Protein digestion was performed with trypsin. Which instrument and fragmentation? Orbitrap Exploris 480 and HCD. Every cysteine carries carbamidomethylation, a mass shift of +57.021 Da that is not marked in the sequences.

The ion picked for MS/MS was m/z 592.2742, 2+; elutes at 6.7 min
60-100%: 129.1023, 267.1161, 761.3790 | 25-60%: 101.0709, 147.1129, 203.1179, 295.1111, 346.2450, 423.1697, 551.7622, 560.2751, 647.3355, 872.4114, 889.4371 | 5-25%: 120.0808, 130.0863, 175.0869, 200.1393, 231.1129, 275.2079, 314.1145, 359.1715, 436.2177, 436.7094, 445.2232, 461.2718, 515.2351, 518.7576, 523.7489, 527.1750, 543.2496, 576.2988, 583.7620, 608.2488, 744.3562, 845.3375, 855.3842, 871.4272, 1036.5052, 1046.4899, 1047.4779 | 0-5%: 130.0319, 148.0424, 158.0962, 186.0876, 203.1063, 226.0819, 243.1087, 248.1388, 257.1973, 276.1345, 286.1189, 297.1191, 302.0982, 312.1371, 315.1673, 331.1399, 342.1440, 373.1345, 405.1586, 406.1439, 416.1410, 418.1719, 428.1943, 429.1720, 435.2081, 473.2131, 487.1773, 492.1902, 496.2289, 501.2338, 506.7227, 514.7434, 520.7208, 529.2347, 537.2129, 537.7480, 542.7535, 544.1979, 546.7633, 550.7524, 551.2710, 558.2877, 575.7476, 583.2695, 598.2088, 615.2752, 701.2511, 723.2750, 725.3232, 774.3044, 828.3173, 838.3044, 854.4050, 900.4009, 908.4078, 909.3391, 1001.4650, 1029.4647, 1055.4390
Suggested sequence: M[Oxidation]FQNADDAKK
ID confidence: very strong
Formula: C49H78N14O18S
Theoretical neutral mass: 1182.5339 Da
Error: -0.1 ppm
Share of listed intensity explained: 75%
From protein: Glutamine synthetase (glnA, D6AXW4)
Residues: 1-10
Observed mass: 1182.534 Da
What each peak is:
- 147.1129: y1
- 275.2079: y2
- 346.2450: y3
- 461.2718: y4
- 576.2988: y5
- 647.3355: y6
- 761.3790: y7
- 889.4371: y8
- 445.2232: y8^2
- 1036.5052: y9
- 518.7576: y9^2
- 295.1111: b2
- 423.1697: b3
- 537.2129: b4
- 608.2488: b5
- 723.2750: b6
- 838.3044: b7
- 909.3391: b8
- 129.1023: y1-H2O
- 130.0863: y1-NH3
- 257.1973: y2-H2O
- 558.2877: y5-H2O
- 315.1673: y6-H2O^2
- 744.3562: y7-NH3
- 871.4272: y8-H2O
- 872.4114: y8-NH3
- 436.2177: y8-H2O^2
- 436.7094: y8-NH3^2
- 231.1129: b2-CH4SO
- 359.1715: b3-CH4SO
- 405.1586: b3-H2O
- 406.1439: b3-NH3
- 473.2131: b4-CH4SO
- 774.3044: b7-CH4SO
- 845.3375: b8-CH4SO
- 267.1161: a2
- 560.2751: parent-CH4SO^2
- 583.2695: parent-H2O^2
- 583.7620: parent-NH3^2
- 186.0876: int(NA)
- 200.1393: int(AK)
- 243.1087: int(QN)
- 248.1388: int(FQ-CO)
- 276.1345: int(FQ)
- 302.0982: int(ADD)
- 373.1345: int(ADDA)
- 416.1410: int(NADD)
- 429.1720: int(QNAD)
- 101.0709: imm(Q)
- 120.0808: imm(F)